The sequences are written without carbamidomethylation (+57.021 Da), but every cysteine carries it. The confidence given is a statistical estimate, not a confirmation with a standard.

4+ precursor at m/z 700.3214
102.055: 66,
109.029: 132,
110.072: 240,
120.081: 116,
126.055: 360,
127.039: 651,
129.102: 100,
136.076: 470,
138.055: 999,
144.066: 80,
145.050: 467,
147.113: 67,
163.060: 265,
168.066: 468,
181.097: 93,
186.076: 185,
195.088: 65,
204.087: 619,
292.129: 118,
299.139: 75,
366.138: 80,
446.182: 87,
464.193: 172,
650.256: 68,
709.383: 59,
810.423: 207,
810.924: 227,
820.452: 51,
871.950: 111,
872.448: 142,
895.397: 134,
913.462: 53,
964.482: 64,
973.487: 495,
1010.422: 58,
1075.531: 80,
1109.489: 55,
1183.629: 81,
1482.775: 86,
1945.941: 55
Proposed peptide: YYHGELSYLN(HexNAc2Hex4)VTRK via the M+1 peak 90%
Modifications: an N-glycan of composition HexNAc2Hex4 on N10; Elemental formula: C120H185N23O53; Matched intensity: 58%; Precursor neutral mass: 2797.256 Da (M+1 peak); Stretches of unproven order: Y1-H3, G4-E5, L6-R13
Peaks accounted for:
y1 +K: 147.113
b3 +YYH: 464.193
b5 +GE: 650.256
y1-H2O: 129.102
b3-H2O: 446.182
a2: 299.139
HexNAc fragment oxonium: 138.055
HexNAc fragment oxonium: 144.066
HexNAc-2H2O oxonium: 168.066
HexNAc-H2O oxonium: 186.076
HexNAc oxonium: 204.087
HexHexNAc oxonium: 366.138
Y0²⁺: 871.950
Y1²⁺: 973.487
Y1: 1945.941
int HG: 195.088
imm E: 102.055
imm H: 110.072
imm Y: 136.076
Y0²⁺ M+1: 872.448

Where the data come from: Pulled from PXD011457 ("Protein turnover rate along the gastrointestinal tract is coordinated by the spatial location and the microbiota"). Sample origin: Mus musculus. Conditions of this sample: fraction: SAX fraction pH 3. Digestion of the proteins employed trypsin. Fragmentation method: HCD.